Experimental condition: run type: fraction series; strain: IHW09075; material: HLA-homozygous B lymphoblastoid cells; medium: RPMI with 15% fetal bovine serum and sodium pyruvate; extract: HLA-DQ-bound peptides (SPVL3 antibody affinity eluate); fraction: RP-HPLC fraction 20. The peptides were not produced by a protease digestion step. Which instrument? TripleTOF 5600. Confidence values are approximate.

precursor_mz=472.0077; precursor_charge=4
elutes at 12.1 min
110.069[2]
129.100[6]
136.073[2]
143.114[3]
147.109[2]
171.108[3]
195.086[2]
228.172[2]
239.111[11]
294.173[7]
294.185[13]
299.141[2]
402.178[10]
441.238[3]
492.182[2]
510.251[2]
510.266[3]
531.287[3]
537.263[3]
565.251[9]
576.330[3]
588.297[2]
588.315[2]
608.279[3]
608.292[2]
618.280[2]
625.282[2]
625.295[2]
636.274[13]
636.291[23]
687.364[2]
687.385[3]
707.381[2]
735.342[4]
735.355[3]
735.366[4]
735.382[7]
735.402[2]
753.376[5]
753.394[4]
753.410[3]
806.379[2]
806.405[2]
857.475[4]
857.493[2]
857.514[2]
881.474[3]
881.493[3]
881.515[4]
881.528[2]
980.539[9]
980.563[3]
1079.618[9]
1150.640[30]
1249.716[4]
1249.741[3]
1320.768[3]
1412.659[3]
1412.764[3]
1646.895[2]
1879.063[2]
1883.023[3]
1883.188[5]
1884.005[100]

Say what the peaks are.
147.109 = y1, 294.185 = y2, 510.251 = y4, 625.282 = y5, 753.376 = y6, 881.474 = y7, 441.238 = y7²⁺, 980.539 = y8, 1079.618 = y9, 1150.640 = y10, 1249.716 = y11, 1320.768 = y12, 1646.895 = y14, 239.111 = b2, 402.178 = b3, 565.251 = b4, 636.274 = b5, 735.342 = b6, 806.379 = b7, 531.287 = b14³⁺, 129.100 = y1-H2O, 735.366 = y6-H2O, 618.280 = b5-H2O, 608.279 = a5, 110.069 = immonium H, 136.073 = immonium Y

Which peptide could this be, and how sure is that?
THYYAVAVVKKDTDFK
Estimated confidence: 99%

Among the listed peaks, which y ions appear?
y1, y2, y4, y5, y6, y7, y8, y9, y10, y11, y12 and y14.

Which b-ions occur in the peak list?
b2, b3, b4, b5, b6, b7 and b14.